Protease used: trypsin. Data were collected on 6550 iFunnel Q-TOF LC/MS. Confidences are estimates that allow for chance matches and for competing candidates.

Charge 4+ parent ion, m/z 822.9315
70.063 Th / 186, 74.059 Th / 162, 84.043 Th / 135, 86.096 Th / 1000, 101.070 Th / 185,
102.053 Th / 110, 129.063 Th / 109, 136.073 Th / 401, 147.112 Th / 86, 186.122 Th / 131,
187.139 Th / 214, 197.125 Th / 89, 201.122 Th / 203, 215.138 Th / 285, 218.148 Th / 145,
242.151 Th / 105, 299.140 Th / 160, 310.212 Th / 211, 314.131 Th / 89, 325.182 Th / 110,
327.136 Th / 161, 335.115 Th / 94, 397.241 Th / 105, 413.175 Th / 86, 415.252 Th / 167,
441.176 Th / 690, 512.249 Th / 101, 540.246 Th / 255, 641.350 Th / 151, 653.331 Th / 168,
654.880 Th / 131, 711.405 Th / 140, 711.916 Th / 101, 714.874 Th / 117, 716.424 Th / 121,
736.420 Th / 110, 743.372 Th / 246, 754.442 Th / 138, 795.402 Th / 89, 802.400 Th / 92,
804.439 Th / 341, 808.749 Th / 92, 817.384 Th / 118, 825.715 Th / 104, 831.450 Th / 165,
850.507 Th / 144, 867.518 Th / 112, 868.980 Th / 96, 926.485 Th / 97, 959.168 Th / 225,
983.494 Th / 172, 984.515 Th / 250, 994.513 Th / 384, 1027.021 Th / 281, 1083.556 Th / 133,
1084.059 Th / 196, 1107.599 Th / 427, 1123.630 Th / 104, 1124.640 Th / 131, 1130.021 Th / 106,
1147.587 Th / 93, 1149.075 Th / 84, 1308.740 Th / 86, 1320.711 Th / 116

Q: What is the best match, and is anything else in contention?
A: {"LTISPELLQQLSDDQGELPQVLKPGNAGEAK": "99%"}

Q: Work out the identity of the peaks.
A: 86.096: immonium L/I, 804.439: y16++, 215.138: b2, 1027.021: y20++, 743.372: y8, 310.212: b3-H2O, 201.122: y2-NH3, 1084.059: y21++ M+1, 70.063: immonium P, 101.070: immonium Q, 983.494: y19++, 415.252: b4, 74.059: y1++, 641.350: b6, 218.148: y2, 711.405: y14++, 754.442: b7, 84.043: immonium E-H2O, 1083.556: y21++, 1124.640: b10 M+1, 654.880: y13++, 867.518: b8, 736.420: b7-H2O, 397.241: b4-H2O, 242.151: LQ internal, 1123.630: b10, 926.485: y26+++, 1147.587: y22++, 314.131: SPE internal, 197.125: b2-H2O, 147.112: y1, 1308.740: y13
Probable co-eluting peptide: YYNVIYDIIEDVK, 2+, precursor 823.91. Ions: 327.136: b2, 441.176: b3, 540.246: b4, 653.331: b5, 831.450: y7, 994.513: y8, 1107.599: y9, 1320.711: y11